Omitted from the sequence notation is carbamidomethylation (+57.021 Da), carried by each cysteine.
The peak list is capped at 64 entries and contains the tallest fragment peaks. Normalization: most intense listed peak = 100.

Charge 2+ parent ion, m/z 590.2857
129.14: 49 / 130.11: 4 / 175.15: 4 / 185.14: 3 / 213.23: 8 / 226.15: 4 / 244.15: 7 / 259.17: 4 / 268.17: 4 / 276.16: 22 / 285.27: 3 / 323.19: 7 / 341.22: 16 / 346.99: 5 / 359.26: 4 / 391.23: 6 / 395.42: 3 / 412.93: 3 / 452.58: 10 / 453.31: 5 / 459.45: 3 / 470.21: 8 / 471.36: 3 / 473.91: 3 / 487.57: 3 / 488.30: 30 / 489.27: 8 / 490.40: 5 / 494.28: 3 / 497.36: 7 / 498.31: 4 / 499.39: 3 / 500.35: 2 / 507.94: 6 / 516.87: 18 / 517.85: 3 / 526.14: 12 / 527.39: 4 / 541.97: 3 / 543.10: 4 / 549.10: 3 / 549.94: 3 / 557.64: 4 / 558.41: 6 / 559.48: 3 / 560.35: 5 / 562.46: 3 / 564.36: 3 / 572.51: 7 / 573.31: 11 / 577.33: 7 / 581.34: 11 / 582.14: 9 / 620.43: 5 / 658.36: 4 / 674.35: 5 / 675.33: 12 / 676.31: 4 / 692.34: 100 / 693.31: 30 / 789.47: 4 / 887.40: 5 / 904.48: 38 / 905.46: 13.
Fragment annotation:
129.14	a(1)
226.15	b(2)-H2O
244.15	b(2)
259.17	y(2)-NH3
276.16	y(2)
391.23	y(3)
470.21	y(4)-H2O
471.36	y(4)-H2O isotope
488.30	y(4) or b(4)-H2O
560.35	b(5)-NH3
577.33	b(5)
581.34	precursor-H2O++
675.33	b(6)-NH3
676.31	b(6)-NH3 isotope
692.34	b(6)
693.31	b(6) isotope
789.47	b(7)
887.40	b(8)-NH3
904.48	b(8)
905.46	b(8) isotope
Top candidate: RSYVAN(deam)PDEK (prob. 0.75)
Neutral mass: 1178.557 Da

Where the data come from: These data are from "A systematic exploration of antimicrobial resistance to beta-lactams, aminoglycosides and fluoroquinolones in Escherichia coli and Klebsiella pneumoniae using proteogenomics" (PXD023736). The sample analysed here came from Escherichia coli. Recorded for this sample: material: cell pellet; medium: Mueller-Hinton II broth; time: overnight culture. The digesting enzyme was trypsin. Spectra from Orbitrap Fusion Lumos, fragmentation method HCD. Low-resolution MS/MS; allow 0.5 m/z on fragment masses.